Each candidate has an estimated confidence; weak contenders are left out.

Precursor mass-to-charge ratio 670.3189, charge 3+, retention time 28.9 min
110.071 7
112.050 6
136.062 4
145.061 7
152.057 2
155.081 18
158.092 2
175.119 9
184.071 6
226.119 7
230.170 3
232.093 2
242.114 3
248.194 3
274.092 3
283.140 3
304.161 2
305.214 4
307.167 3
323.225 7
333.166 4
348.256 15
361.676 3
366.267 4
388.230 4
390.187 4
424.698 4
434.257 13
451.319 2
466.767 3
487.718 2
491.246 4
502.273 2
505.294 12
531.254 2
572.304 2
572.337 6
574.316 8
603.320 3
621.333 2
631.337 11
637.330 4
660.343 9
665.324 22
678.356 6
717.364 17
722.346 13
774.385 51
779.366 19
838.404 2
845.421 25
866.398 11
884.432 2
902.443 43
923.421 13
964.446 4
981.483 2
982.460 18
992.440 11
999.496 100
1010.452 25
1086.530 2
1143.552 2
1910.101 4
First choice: [+304.2071]-EAC[+57.0215]GGSGSPGAGGGTNGGVR
Estimated probability: 99%
Molecular formula: C72[13C]7H130N26[15N]2O31S | Precursor mass error: -0.2 ppm | Explained intensity: 78% | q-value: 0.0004 | Species: Rattus norvegicus | Observed mass: 2007.935 Da | Stretches of unproven order: G17-V19
Labelled peaks: 175.12 [y1]; 388.23 [y4]; 502.27 [y5]; 603.32 [y6]; 660.34 [y7]; 717.36 [y8]; 774.39 [y9]; 845.42 [y10]; 902.44 [y11]; 999.50 [y12]; 1086.53 [y13]; 1143.55 [y14]; 434.26 [b1]; 505.29 [b2]; 665.32 [b3]; 722.35 [b4]; 779.37 [b5]; 866.40 [b6]; 923.42 [b7]; 1010.45 [b8]; 158.09 [y1-17]; 884.43 [y11-18]; 981.48 [y12-18]; 491.25 [y12-18^2+]; 992.44 [b8-18]; 637.33 [a3]; 838.40 [a6]; 982.46 [a8]; 145.06 [internal-GS]; 155.08 [internal-PG]; 226.12 [internal-PGA]; 232.09 [internal-SGS]; 242.11 [internal-GSP]; 283.14 [internal-PGAG]; 305.21 [intact tag]

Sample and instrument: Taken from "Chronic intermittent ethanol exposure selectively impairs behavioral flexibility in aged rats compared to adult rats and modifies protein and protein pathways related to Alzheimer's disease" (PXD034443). In terms of species, the sample is from Rattus norvegicus. The peptides come from proteins digested with trypsin. Instrument used: Q Exactive HF.